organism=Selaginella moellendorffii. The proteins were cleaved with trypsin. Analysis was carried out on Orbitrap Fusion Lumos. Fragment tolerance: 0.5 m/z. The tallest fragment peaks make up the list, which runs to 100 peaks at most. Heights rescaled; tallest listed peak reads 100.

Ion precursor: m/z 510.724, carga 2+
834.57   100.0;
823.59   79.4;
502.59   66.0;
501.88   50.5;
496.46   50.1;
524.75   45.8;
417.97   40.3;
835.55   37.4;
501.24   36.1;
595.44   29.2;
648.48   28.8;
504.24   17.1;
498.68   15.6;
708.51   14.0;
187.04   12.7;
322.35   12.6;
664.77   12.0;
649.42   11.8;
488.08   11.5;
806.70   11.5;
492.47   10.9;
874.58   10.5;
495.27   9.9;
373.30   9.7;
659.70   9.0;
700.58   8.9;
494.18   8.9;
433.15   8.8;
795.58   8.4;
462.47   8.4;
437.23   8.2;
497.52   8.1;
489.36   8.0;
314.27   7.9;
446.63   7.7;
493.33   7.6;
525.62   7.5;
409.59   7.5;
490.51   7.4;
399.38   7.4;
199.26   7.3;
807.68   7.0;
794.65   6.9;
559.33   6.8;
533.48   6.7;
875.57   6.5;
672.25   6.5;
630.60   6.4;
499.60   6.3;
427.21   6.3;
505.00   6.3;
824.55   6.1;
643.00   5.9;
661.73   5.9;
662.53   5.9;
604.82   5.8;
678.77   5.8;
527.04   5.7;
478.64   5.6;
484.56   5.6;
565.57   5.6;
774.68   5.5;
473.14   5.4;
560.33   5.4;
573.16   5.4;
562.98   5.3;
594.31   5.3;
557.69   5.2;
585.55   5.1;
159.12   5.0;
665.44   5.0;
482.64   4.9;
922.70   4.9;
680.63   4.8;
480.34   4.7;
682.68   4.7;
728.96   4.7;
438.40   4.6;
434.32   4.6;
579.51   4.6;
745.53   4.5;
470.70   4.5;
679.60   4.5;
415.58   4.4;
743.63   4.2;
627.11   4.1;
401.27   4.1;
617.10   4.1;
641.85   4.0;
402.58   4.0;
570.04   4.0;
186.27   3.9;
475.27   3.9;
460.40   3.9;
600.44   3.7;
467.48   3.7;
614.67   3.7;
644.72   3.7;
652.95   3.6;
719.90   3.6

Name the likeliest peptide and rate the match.
1. GEWDAWEK [0.99]

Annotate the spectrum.
y3: 462.47
y4: 533.48
y5: 648.48
y6: 834.57
y6++: 417.97
b2: 187.04
b3: 373.30
b4: 488.08
b5: 559.33
b6: 745.53
b7: 874.58
precursor-H2O++: 501.88
y5 isotope: 649.42
y6 isotope: 835.55
b7 isotope: 875.57

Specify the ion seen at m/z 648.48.
Identity of m/z 648.48: y5 - the last 5 residues (DAWEK), charge 1+.

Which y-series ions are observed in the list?
y3, y4, y5 and y6.

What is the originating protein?
tRNA ligase phosphodiesterase domain-containing protein (SELMODRAFT_186974, D8TAX9), residues 783 to 790 (not unique: other genes encoding it, 1).

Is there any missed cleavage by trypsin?
Missed cleavages: none.